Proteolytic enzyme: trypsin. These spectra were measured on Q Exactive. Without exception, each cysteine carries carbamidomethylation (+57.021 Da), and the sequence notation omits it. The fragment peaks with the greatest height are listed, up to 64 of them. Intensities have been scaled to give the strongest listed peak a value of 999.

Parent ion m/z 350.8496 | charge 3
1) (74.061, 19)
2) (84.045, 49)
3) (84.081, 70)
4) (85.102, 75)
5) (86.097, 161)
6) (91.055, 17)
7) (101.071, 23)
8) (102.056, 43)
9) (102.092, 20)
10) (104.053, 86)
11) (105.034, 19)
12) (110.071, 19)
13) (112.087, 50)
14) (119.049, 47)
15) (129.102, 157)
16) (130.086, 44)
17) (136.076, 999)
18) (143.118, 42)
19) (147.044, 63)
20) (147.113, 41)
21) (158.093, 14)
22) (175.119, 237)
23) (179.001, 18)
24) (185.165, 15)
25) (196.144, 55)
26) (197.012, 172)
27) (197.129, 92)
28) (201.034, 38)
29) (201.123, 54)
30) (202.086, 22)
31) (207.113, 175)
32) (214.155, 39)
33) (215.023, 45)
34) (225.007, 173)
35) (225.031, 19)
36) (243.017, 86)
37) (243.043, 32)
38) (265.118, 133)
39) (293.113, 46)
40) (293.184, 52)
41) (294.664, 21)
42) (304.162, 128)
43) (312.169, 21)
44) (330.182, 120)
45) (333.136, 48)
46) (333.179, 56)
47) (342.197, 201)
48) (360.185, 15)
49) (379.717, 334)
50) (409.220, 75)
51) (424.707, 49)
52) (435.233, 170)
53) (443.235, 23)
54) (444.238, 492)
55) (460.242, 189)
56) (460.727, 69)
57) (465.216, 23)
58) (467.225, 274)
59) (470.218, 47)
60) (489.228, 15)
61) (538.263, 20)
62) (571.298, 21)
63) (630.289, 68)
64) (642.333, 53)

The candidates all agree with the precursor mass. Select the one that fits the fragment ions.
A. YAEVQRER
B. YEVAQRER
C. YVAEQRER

It is B, YEVAQRER. In terms of matched b and y ions, the counts are 4 for A, 7 for B and 4 for C.

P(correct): 99%
Marked peaks:
| m/z | ion |
|---|---|
| 136.08 | immonium Y |
| 444.24 | y7^2 |
| 379.72 | y6^2 |
| 175.12 | y1 |
| 435.23 | y7-H2O^2 |
| 265.12 | a2 |
| 304.16 | y2 |
| 330.18 | y5^2 |
| 642.33 | y5-NH3 |
| 112.09 | immonium R-NH3 |
| 84.05 | immonium E-H2O |
| 293.11 | b2 |
| 102.06 | immonium E |
| 101.07 | immonium Q |
| 443.24 | y3-NH3 |
| 571.30 | y4-NH3 |
| 294.66 | y4^2 |
| 158.09 | y1-NH3 |